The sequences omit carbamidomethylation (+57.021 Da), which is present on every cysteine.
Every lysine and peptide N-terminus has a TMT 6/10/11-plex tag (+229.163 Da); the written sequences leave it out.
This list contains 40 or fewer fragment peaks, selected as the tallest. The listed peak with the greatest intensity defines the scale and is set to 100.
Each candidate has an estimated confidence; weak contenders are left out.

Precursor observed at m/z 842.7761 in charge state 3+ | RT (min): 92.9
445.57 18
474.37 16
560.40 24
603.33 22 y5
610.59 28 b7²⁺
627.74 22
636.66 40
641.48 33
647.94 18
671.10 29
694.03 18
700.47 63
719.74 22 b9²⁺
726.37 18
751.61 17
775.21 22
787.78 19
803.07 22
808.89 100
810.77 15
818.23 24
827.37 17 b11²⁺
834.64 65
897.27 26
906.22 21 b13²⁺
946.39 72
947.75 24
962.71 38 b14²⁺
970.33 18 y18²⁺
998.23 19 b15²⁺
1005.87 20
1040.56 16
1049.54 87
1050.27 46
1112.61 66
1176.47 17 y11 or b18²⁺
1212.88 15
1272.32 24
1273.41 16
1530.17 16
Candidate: KTSDVETMSSQSALALDER - firm, 99%
Modified residues: only the fixed ones
Theoretical neutral mass: 2525.3049 Da
Explained intensity: 17%
Cleavages seen: 7 of 18
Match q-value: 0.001
Source protein: Microtubule-associated protein 1B (Map1b, P14873)
Residues: 1472-1490
Observed mass: 2525.306 Da

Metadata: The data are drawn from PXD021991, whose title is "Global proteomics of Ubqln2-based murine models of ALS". Species in the dataset: Homo sapiens and Mus musculus. Urea lysis, reduction/alkylation, methanol-chloroform precipitation, LysC/trypsin digestion, TMT10-plex labelling, basic-pH reversed-phase fractionation (12 fractions), nanoLC C18 with SPS-MS3 on an Orbitrap Fusion. Experimental condition: material: hippocampus; tmt channels: Ubqln2 knockout and wild type littermates mixed; method: TMT10-plex SPS-MS3, Orbitrap Fusion; fraction: 3. Proteolysis was carried out with trypsin. The method of fragmentation was CID. Fragment m/z values are accurate only to about 0.5.